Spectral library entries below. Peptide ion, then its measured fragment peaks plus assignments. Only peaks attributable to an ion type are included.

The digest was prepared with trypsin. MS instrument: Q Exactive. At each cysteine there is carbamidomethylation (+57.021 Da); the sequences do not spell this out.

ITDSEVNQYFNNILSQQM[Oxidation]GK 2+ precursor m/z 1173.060
312.156; 101 (b3-H2O)
330.166; 96 (b3)
351.170; 190 (y3)
433.156; 155 (internal TDSE)
461.219; 97 (y4-H2O)
479.230; 135 (y4)
528.231; 168 (b5-H2O)
546.243; 99 (b5)
630.322; 585 (y6-CH4SO)
694.320; 999 (y6)
743.409; 454 (y7-CH4SO)
807.404; 615 (y7)
920.494; 89 (y8)
1034.532; 86 (y9)
1084.574; 136 (y10-CH4SO)
1231.640; 428 (y11-CH4SO)
1295.638; 393 (y11)
1394.708; 211 (y12-CH4SO)
1458.716; 286 (y12)
1700.795; 125 (y14)
Confidence: 99%

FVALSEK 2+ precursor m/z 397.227
102.056; 21 (immonium E)
120.081; 999 (immonium F)
129.102; 151 (y1-H2O)
130.086; 82 (y1-NH3)
143.118; 12 (internal VA-CO)
147.113; 144 (y1)
157.134; 56 (internal AL-CO)
171.114; 15 (internal VA)
185.129; 73 (internal AL)
189.087; 29 (internal SE-CO)
217.082; 33 (internal SE)
219.150; 354 (a2)
247.145; 45 (b2)
254.150; 41 (internal ALS-H2O)
258.145; 81 (y2-H2O)
272.161; 37 (internal ALS)
276.156; 53 (y2)
345.177; 16 (y3-H2O)
363.188; 207 (y3)
476.271; 52 (y4)
529.303; 11 (y5-H2O)
547.310; 249 (y5)
646.375; 54 (y6)
Confidence: 99%

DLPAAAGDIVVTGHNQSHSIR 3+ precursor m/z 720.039
169.097; 321 (internal PA)
175.119; 110 (y1)
201.124; 366 (a2)
229.119; 68 (b2)
240.135; 233 (internal PAA)
244.093; 50 (internal AGD)
286.139; 51 (internal GDI)
311.172; 77 (internal PAAA)
315.130; 72 (internal AAGD)
375.236; 73 (y3)
483.220; 161 (internal PAAAGD)
596.305; 58 (b7)
599.327; 95 (y5)
667.851; 118 (y12 2+)
727.385; 87 (y6)
841.428; 238 (y7)
978.490; 266 (y8)
1035.509; 561 (y9)
1119.535; 55 (y10-NH3)
1136.557; 999 (y10)
1235.627; 779 (y11)
1334.693; 346 (y12)
1447.784; 232 (y13)
1562.804; 105 (y14)
1619.827; 517 (y15)
1690.865; 527 (y16)
1761.902; 870 (y17)
1814.919; 72 (y18-H2O)
1832.935; 630 (y18)
1929.997; 732 (y19)
Confidence: 99%

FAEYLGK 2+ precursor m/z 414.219
102.055; 17 (immonium E)
120.081; 999 (immonium F)
129.103; 96 (y1-H2O)
130.087; 37 (y1-NH3)
136.076; 140 (immonium Y)
147.113; 58 (y1)
173.092; 22 (internal AE-CO)
186.124; 44 (y2-H2O)
191.118; 142 (a2)
201.088; 71 (internal AE)
204.135; 185 (y2)
219.113; 42 (b2)
249.160; 19 (internal YL-CO)
265.119; 53 (internal EY-CO)
275.103; 11 (internal EY-H2O)
277.156; 13 (internal YL)
293.113; 54 (internal EY)
317.219; 106 (y3)
364.151; 77 (internal AEY)
480.282; 64 (y4)
591.317; 16 (y5-H2O)
609.323; 42 (y5)
680.364; 87 (y6)
Confidence: 99%